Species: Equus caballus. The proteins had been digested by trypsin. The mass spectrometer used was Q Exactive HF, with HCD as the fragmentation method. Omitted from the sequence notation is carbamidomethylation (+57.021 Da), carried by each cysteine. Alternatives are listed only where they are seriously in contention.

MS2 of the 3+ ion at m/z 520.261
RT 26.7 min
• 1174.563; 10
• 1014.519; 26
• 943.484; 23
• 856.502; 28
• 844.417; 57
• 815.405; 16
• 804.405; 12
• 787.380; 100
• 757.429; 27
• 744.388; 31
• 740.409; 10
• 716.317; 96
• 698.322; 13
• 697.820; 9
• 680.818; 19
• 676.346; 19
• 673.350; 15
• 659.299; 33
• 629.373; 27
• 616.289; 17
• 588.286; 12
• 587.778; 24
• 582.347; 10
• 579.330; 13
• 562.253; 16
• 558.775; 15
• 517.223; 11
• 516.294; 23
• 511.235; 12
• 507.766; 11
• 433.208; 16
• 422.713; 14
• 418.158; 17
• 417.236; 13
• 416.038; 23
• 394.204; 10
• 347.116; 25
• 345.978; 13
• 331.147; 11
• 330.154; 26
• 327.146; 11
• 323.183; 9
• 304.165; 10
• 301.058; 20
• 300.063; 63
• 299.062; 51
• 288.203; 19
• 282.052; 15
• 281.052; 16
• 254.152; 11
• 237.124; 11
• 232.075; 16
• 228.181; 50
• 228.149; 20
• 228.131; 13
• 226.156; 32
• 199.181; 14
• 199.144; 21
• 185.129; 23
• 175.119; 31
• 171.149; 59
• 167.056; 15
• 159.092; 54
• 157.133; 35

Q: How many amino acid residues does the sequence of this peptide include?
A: Peptide length = 13 residues.

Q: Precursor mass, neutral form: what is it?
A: 1557.761 Da, the result of (m/z minus 1.00728) times 3.

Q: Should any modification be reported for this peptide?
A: No reportable modification.

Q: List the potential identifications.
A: {"VVWCAVGPEEERK": "99%"}

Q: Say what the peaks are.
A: 159.092 = imm. W, 171.149 = a2, 199.144 = b2, 254.152 = int VGP, 394.204 = y6^2, 422.713 = y7^2, 507.766 = y9^2, 517.223 = int VWCA, 587.778 = y10^2, 616.289 = b5, 680.818 = y11^2, 697.820 = b12-H2O^2, 698.322 = b12-NH3^2, 844.417 = y7, 943.484 = y8, 1014.519 = y9, 1174.563 = y10

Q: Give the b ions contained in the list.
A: b2 and b5.